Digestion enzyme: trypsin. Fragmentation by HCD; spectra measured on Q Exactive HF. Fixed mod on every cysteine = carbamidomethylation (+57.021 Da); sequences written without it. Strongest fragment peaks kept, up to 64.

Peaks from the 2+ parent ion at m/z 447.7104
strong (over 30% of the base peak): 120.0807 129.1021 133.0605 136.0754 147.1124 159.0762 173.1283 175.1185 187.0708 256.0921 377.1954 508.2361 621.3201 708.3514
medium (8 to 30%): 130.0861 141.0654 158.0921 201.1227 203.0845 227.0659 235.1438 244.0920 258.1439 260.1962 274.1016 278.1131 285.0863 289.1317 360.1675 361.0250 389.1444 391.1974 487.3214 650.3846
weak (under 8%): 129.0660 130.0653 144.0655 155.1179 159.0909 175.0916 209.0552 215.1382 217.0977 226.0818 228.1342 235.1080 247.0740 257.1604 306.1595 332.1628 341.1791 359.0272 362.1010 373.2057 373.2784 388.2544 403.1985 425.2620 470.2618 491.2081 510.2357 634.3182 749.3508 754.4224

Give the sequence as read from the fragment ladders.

The precursor at m/z 447.7104 with charge 2+ has a neutral mass of 893.406 Da.

Beginning at water plus a proton (19.018), read the y ions from the C-terminus:
y1 175.1185: +156.1007 = R
y2 306.1595: +131.0410 = M
y3 377.1954: +71.0359 = A
y4 508.2361: +131.0407 = M
y5 621.3201: +113.0840 = L/I
y6 708.3514: +87.0313 = S
Remainder from the last y ion to MH+: 186.06 = maybe W, or A + D, or E + G; order not shown

b ladder, starting at 1.007 for a proton, read from the N-terminus:
b? 187.0708: +186.0635 = maybe W, or A + D, or E + G; order not shown
b? 274.1016: +87.0308 = S

That gives [gap 186.0635]SLMAMR; these steps do not settle the rest. Leu and Ile weigh the same, so both are written L.

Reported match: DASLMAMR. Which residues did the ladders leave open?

186.0635 Da is DA, whose residues add up to 186.064.
Total: 893.410 Da calculated, 893.406 Da from the precursor.

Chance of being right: 99%
Ions assigned: 158.0921 -> y1-NH3+, 159.0762 -> a2+, 173.1283 -> int SL-CO, 175.0916 -> int MA-CO, 175.1185 -> y1+, 187.0708 -> b2+, 201.1227 -> int SL, 203.0845 -> int MA, 256.0921 -> b3-H2O+, 274.1016 -> b3+, 289.1317 -> y2-NH3+, 306.1595 -> y2+, 332.1628 -> int SLM, 360.1675 -> y3-NH3+, 377.1954 -> y3+, 403.1985 -> int ASLM, 491.2081 -> y4-NH3+, 508.2361 -> y4+, 621.3201 -> y5+, 708.3514 -> y6+